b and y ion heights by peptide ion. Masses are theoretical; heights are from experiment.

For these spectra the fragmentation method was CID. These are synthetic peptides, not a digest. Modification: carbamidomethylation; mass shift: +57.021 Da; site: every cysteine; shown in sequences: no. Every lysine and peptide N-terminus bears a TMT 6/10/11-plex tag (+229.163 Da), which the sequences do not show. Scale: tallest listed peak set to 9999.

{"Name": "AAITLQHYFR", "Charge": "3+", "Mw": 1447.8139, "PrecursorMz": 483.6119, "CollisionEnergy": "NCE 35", "mz": [175.119, 301.207, 311.658, 322.187, 372.244, 375.688, 432.230, 485.328, 564.324, 574.814, 586.376, 622.310, 637.858, 699.460, 750.368, 827.519, 863.452, 964.578], "intensity": [1100, 600, 3899, 1899, 3300, 300, 1300, 300, 1000, 200, 7699, 9999, 600, 2700, 3899, 3401, 500, 200], "ion": ["y1", "b1", "y4²⁺", "y2", "b2", "y5²⁺", "y6²⁺", "b3", "b8²⁺", "y9²⁺", "b4", "y4", "b9²⁺", "b5", "y5", "b6", "y6", "b7"]}

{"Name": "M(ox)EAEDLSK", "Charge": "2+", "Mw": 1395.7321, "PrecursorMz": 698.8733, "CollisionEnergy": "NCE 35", "mz": [376.276, 377.206, 463.308, 506.248, 576.392, 577.285, 691.419, 706.328, 820.461, 821.355, 891.498, 934.439, 1020.541, 1021.471], "intensity": [1400, 600, 1200, 1300, 9999, 1600, 1999, 400, 1000, 6298, 2800, 900, 1500, 1200], "ion": ["y1", "b1", "y2", "b2", "y3", "b3", "y4", "b4", "y5", "b5", "y6", "b6", "y7", "b7"]}

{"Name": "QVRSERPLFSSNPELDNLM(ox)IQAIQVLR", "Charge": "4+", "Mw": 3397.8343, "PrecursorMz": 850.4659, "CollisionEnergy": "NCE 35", "mz": [288.203, 358.229, 387.271, 414.259, 415.240, 470.801, 515.330, 544.318, 600.860, 619.665, 628.414, 657.882, 695.702, 699.451, 700.430, 715.395, 733.717, 771.937, 815.947, 820.423, 827.510, 829.473, 836.459, 858.118, 884.985, 900.804, 924.483, 928.994, 929.488, 940.594, 942.006, 962.178, 985.574, 1004.864, 1037.887, 1043.050, 1075.582, 1082.627, 1087.629, 1100.071, 1156.613, 1195.711, 1200.713, 1230.131, 1286.673, 1314.756, 1386.221, 1429.783, 1542.867], "intensity": [300, 300, 500, 100, 100, 300, 1999, 500, 300, 700, 1899, 600, 2199, 2500, 600, 200, 2700, 6899, 600, 9999, 3300, 800, 200, 1999, 200, 6000, 6098, 400, 300, 2600, 1000, 5200, 600, 3401, 3999, 1500, 3501, 200, 1899, 1800, 1700, 200, 300, 1899, 800, 300, 200, 100, 100], "ion": ["y2", "b1", "y3", "y7²⁺", "b5²⁺", "y8²⁺", "y4", "y9²⁺", "y10²⁺", "b14³⁺", "y5", "y11²⁺", "b16³⁺", "y6", "b4", "y12²⁺", "b17³⁺", "y13²⁺", "b12²⁺", "b19³⁺", "y7", "b5", "y14²⁺", "b20³⁺", "y15²⁺", "b21³⁺", "b22³⁺", "b14²⁺", "y24³⁺", "y8", "y16²⁺", "b23³⁺", "b6", "b24³⁺", "b25³⁺", "b16²⁺", "b26³⁺", "b7", "y9", "b17²⁺", "b18²⁺", "b8", "y10", "b19²⁺", "b20²⁺", "y11", "b22²⁺", "y12", "y13"]}